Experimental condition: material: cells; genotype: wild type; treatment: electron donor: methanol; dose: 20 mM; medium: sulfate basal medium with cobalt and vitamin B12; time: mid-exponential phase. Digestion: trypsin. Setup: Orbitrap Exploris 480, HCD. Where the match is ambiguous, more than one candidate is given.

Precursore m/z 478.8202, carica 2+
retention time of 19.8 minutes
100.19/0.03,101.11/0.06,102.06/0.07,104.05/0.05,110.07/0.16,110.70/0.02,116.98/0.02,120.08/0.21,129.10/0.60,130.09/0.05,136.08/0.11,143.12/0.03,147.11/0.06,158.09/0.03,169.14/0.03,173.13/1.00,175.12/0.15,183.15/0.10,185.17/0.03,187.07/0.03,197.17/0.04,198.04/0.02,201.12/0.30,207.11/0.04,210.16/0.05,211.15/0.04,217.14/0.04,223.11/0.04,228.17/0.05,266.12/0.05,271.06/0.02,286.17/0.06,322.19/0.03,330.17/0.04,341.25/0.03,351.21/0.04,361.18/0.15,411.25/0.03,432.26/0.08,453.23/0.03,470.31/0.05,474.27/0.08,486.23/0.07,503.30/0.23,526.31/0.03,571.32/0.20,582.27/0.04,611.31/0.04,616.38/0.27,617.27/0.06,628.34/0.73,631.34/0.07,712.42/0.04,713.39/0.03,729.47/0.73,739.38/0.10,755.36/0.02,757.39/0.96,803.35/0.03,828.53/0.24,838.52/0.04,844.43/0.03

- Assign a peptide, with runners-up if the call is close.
  KVLLAGLSR, probability 99%

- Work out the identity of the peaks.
  175.12	y1+
432.26	y4+
503.30	y5+
616.38	y6+
729.47	y7+
828.53	y8+
228.17	b2+
341.25	b3+
158.09	y1-NH3+
210.16	b2-H2O+
211.15	b2-NH3+
101.11	a1+
470.31	prec-NH3++
Probable second peptide in the scan: SLEGPLGER (2+), giving b2+ 201.12, b3+ 330.17, y3+ 361.18, y4+ 474.27, y5+ 571.32, y6+ 628.34, y7+ 757.39